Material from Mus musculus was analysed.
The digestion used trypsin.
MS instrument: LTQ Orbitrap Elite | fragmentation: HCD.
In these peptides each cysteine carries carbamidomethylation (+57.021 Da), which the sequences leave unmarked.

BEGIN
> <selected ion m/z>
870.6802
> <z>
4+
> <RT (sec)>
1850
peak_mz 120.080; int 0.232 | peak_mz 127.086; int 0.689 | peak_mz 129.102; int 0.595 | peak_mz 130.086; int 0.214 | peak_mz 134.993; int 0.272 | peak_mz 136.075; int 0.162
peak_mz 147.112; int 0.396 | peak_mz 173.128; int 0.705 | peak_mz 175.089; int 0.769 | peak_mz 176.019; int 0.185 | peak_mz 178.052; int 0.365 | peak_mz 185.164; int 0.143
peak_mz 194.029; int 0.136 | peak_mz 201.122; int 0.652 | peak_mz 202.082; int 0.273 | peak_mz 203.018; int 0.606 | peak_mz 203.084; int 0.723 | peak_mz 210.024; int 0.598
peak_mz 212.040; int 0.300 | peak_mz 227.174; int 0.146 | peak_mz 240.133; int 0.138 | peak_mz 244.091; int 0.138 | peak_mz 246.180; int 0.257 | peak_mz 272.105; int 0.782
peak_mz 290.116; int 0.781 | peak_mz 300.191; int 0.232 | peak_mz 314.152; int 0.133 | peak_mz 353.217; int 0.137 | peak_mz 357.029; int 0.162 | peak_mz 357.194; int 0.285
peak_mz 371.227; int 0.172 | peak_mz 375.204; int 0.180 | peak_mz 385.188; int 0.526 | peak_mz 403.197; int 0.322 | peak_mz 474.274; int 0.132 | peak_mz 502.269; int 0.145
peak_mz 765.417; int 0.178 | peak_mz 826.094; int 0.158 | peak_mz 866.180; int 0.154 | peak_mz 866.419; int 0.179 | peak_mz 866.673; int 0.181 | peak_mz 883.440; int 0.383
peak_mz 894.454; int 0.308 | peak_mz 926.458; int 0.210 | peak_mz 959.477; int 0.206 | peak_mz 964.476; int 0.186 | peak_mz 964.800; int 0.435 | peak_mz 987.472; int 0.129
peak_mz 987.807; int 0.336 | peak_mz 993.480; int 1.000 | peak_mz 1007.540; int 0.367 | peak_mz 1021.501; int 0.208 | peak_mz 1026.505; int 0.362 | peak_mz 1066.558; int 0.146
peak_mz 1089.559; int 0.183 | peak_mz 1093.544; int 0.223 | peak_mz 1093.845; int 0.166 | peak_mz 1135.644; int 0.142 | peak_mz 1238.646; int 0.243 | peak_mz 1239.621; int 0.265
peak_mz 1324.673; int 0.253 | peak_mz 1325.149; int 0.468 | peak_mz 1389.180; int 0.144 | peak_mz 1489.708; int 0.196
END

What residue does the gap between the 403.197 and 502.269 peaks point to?
Between the peaks lies a gap of 99.072, matching valine (V), for which the residue mass is 99.068.

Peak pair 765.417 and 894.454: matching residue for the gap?
Taking the difference yields 129.037, in agreement with glutamate (E), residue mass 129.043.

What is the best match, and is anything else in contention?
AMSLVSNEGDSEQNEIRNLQEKLESTMSLVK
P(correct): 99%

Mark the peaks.
129.102: y1-H2O+ | 130.086: y1-NH3+ | 147.112: y1+ | 173.128: int. SL-CO | 175.089: a2+ | 201.122: int. SL | 202.082: int. SN | 203.084: b2+ | 244.091: int. NE | 246.180: y2+ | 272.105: b3-H2O+ | 290.116: b3+ | 300.191: int. SLV | 353.217: int. EKL-H2O | 371.227: int. EKL | 375.204: a4+ | 385.188: b4-H2O+ | 403.197: b4+ | 474.274: a5+ | 502.269: b5+ | 765.417: y7+ | 826.094: y21+++ | 866.180: p-H2O++++ | 866.419: p-NH3++++ | 866.673: p-NH3++++ isotope | 883.440: y23+++ | 894.454: y8+ | 926.458: y24+++ | 964.476: y25+++ | 993.480: y26+++ | 1007.540: y9+ | 1026.505: y27+++ | 1066.558: y18++ | 1135.644: y10+ | 1238.646: y21++ | 1324.673: y23++ | 1389.180: y24++ | 1489.708: y26++

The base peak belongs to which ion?
The peak at m/z 993.480 belongs to y26+++, i.e. the last 26 residues (SNEGDSEQNEIRNLQEKLESTMSLVK), charge 3+.

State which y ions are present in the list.
y1, y2, y7, y8, y9, y10, y18, y21, y23, y24, y25, y26 and y27.